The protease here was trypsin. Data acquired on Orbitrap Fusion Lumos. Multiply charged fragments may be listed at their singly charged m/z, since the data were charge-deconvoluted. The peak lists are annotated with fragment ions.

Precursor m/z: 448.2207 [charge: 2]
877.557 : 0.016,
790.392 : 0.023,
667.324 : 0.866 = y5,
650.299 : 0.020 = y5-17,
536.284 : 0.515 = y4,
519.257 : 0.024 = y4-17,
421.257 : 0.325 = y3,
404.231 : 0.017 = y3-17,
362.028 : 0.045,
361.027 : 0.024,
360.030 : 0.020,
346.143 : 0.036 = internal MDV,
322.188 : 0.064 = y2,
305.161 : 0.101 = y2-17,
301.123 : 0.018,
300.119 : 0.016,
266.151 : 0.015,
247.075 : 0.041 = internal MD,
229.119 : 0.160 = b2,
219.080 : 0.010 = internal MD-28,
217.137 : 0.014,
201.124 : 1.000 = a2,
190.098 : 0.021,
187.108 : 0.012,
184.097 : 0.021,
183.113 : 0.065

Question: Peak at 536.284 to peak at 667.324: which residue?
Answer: Gap: 131.040 | Match: methionine (M) | Residue mass: 131.040

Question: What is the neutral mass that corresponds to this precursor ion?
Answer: That works out to 894.427 Da: (m/z − 1.00728) × 2.

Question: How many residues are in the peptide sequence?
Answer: 7 amino acid residues.

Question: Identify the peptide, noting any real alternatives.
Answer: DLMDVFR
Probability: 99%